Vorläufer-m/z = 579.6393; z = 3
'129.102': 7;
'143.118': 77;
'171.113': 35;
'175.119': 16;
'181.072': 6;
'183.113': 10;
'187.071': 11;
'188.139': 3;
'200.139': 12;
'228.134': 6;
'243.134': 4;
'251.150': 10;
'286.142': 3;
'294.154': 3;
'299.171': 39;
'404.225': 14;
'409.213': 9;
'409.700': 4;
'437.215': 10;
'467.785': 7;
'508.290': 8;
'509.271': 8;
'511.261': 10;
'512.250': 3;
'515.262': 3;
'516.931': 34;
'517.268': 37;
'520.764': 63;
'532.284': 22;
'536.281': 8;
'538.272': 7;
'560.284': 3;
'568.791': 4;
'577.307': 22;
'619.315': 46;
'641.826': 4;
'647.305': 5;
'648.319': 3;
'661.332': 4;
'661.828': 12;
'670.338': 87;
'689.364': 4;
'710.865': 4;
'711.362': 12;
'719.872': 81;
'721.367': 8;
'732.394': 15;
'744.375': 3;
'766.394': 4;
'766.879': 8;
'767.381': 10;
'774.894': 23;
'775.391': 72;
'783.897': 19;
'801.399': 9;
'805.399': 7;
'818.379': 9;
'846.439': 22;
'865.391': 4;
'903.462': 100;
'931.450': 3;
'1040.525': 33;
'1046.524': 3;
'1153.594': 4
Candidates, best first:
  GLQVGELHGNLSQTQR - 99%
PTMs: none
Matched intensity: 79%
Backbone bonds with an ion: 13 of 15
Protein: Probable ATP-dependent RNA helicase DDX27 (DDX27, Q96GQ7)
Residues: 456-471
Taxon: Homo sapiens
Measured neutral mass: 1735.896 Da
Peak annotations: 903.46 is y8, 670.34 is y12 2+, 719.87 is y13 2+, 143.12 is a2, 775.39 is y14-NH3 2+, 520.76 is y9 2+, 619.32 is y5, 299.17 is b3, 171.11 is b2, 1040.53 is y9, 774.89 is y14-H2O 2+, 846.44 is y7, 577.31 is y10 2+, 532.28 is y4, 783.90 is y14 2+, 175.12 is y1, 732.39 is y6, 404.23 is y3, 200.14 is internal-QV-CO, 711.36 is y13-NH3 2+, 661.83 is y12-NH3 2+, 187.07 is internal-GE, 251.15 is internal-LH, 437.22 is internal-GELH, 409.21 is b8-NH3 2+, 228.13 is internal-QV, 243.13 is internal-EL, 661.33 is y12-H2O 2+, 1153.59 is y10, 641.83 is y11 2+, 710.87 is y13-H2O 2+, 568.79 is y10-NH3 2+, 515.26 is y4-NH3, 512.25 is y9-NH3 2+

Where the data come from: Organism: Homo sapiens. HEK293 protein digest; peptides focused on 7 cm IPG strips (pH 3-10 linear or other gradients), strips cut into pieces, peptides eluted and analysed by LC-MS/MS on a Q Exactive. Recorded for this sample: run type: fraction series; strain: HEK293; material: cells; fraction: 16. The method of fragmentation was HCD.